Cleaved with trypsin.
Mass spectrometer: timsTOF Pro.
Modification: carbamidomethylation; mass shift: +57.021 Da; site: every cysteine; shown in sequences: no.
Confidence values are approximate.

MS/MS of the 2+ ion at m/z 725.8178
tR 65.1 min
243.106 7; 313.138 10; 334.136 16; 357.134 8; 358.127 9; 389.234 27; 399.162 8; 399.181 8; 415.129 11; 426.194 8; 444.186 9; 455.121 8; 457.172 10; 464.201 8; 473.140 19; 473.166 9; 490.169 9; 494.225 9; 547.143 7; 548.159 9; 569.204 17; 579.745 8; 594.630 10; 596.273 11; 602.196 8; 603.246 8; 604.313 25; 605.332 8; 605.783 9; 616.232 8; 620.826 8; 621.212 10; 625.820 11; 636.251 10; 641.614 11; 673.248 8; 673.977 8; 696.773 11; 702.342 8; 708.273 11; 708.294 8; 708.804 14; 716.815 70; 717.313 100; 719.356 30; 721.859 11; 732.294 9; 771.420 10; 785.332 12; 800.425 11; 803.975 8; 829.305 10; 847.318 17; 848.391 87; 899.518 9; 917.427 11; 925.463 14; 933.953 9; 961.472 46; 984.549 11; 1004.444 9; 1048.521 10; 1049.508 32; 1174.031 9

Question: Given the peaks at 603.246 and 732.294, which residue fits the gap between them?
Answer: The residue matching the gap of 129.048 is glutamate (E), residue mass 129.043.

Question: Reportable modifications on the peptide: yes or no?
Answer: None to report.

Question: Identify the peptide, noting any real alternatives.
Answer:
- QNCSLEDSQIEK	99%

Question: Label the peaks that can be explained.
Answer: [(243.106, "b2"), (389.234, "y3"), (473.140, "b4-NH3"), (490.169, "b4"), (596.273, "y10-NH3²⁺"), (603.246, "b5"), (604.313, "y5"), (716.815, "p-H2O²⁺"), (717.313, "p-NH3²⁺"), (719.356, "y6"), (732.294, "b6"), (829.305, "b7-H2O"), (847.318, "b7"), (848.391, "y7"), (961.472, "y8"), (1048.521, "y9")]